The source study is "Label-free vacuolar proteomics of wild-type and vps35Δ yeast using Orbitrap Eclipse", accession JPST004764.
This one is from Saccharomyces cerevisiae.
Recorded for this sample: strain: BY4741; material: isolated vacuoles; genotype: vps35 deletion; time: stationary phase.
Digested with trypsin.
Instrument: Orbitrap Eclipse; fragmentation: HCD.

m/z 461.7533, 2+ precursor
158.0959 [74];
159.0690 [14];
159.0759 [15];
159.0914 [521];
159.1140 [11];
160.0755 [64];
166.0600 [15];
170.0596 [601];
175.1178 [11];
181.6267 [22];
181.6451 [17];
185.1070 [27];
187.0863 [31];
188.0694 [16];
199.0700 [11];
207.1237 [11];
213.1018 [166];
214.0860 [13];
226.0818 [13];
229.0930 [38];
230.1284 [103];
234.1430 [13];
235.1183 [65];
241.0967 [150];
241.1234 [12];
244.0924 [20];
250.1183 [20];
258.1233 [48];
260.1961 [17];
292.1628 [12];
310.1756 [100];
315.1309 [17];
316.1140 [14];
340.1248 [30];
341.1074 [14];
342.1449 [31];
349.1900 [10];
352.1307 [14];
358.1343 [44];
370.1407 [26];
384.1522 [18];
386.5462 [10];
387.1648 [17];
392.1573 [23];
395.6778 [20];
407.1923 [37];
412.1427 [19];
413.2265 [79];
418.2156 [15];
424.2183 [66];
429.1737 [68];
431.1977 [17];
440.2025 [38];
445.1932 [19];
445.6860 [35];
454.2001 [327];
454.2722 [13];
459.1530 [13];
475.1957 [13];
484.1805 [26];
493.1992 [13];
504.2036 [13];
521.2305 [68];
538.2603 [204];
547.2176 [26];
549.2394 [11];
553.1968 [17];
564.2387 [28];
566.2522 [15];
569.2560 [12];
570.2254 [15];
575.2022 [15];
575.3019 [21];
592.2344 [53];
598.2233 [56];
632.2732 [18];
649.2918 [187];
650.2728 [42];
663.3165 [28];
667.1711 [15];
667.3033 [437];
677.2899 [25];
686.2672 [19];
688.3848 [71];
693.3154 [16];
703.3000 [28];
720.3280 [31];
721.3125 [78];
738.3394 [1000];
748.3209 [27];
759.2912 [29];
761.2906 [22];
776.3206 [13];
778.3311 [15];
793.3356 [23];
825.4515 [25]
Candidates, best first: no confident match
Observed mass: 921.492 Da